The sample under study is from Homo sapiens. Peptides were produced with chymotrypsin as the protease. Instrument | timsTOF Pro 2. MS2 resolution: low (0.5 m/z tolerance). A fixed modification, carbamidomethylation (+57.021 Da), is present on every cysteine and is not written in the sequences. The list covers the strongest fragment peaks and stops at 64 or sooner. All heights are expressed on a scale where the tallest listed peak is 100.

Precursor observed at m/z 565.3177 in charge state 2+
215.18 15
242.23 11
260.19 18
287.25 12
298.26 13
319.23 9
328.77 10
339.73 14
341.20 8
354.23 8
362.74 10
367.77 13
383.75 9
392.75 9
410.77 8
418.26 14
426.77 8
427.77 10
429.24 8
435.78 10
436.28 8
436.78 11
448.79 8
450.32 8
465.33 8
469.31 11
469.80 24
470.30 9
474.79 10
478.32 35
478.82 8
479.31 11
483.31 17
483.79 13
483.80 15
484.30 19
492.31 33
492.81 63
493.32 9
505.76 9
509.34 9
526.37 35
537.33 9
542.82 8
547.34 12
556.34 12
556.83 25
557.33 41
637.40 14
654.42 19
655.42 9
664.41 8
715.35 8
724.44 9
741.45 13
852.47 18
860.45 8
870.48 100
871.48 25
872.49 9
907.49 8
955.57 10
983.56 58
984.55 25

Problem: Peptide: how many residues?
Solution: A total of 9 residues.

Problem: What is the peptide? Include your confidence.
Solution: RLKQQSELQ - 99%

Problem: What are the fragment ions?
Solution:
m/z 242.23: a2
m/z 260.19: y2
m/z 426.77: b7-H2O 2+
m/z 478.32: y8-H2O 2+
m/z 492.31: b8 2+
m/z 509.34: b4-NH3
m/z 526.37: b4
m/z 556.34: p-H2O 2+
m/z 637.40: b5-NH3
m/z 654.42: b5
m/z 655.42: b5 13C
m/z 715.35: y6-NH3
m/z 724.44: b6-NH3
m/z 741.45: b6
m/z 852.47: b7-H2O
m/z 860.45: y7
m/z 870.48: b7
m/z 871.48: b7 13C
m/z 955.57: y8-H2O or a8
m/z 983.56: b8
m/z 984.55: b8 13C

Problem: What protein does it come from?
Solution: LIM and SH3 domain protein 1 (LASP1, Q14847), residues 73 to 81; the same sequence is also encoded elsewhere (other genes: 1).

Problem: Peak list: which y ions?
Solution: y2 and y7.

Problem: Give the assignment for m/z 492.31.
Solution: At m/z 492.31 the ion is b8 2+, which denotes the first 8 residues (RLKQQSEL), charge 2+.

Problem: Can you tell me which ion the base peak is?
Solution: At m/z 870.48: b7, corresponding to the first 7 residues (RLKQQSE), charge 1+.